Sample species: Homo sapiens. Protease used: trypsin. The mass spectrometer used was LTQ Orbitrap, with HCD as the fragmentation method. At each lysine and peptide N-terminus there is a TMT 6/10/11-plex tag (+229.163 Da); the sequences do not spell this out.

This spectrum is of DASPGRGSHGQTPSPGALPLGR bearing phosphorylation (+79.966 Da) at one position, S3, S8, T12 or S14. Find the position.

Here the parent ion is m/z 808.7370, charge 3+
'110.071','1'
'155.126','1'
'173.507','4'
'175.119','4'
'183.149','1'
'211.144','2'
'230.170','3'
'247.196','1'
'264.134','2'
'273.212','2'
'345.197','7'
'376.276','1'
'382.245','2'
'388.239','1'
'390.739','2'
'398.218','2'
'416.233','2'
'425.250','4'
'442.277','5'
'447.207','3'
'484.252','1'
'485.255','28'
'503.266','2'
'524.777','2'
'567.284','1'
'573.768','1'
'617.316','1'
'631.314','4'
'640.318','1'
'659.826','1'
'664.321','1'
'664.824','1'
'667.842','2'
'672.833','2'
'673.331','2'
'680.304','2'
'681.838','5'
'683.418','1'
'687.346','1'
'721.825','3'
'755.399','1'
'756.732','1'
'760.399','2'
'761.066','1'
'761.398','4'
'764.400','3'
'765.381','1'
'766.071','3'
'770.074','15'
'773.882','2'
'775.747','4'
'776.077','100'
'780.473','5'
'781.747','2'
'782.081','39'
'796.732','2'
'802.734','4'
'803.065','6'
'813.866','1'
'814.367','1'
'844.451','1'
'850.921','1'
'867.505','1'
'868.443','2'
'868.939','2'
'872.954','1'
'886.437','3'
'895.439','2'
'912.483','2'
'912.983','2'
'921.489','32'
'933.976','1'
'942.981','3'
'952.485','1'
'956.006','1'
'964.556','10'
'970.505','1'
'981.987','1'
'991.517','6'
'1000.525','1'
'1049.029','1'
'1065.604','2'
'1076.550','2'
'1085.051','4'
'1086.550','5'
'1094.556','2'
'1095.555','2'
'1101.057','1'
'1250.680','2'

S3 accounts for b6++ at 447.207, y17++ at 844.451 and y19++ at 921.489, which S8 cannot do. Placement on S3 fits b6++ at 447.207, y19++ at 921.489 and y13 at 1250.680; placement on T12 does not. For b6++ at 447.207, y19++ at 921.489 and y10 at 964.556, S3 gives a match and placement on S14 gives none. The modified residue is S3: DAS[+79.9663]PGRGSHGQTPSPGALPLGR.

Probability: 99%
Peak assignments: {"immonium H": 110.071, "y1": 175.119, "LP-CO internal": 183.149, "LP internal": 211.144, "whole tag": 230.170, "b1": 345.197, "a2": 388.239, "y8++": 390.739, "b2": 416.233, "y4-NH3": 425.250, "y4": 442.277, "b6++": 447.207, "b3-H3PO4": 485.255, "b10-H3PO4++": 567.284, "b11-H3PO4++": 631.314, "b11++": 680.304, "b12-H3PO4++": 681.838, "y7": 683.418, "b12-H2O++": 721.825, "b14-H3PO4++": 773.882, "prec-H3PO4+++": 776.077, "y8": 780.473, "prec-H2O+++": 802.734, "prec-NH3+++": 803.065, "b14-H2O++": 813.866, "b14-H2O++ 13C": 814.367, "y17++": 844.451, "b16-H3PO4++": 850.921, "y9": 867.505, "y18++": 872.954, "b17-H3PO4++": 886.437, "y19-H2O++": 912.483, "y19-NH3++": 912.983, "y19++": 921.489, "b18-H3PO4++": 942.981, "y20-H3PO4++": 956.006, "y10": 964.556, "y11": 1065.604, "b9-H3PO4": 1076.550, "y13": 1250.680}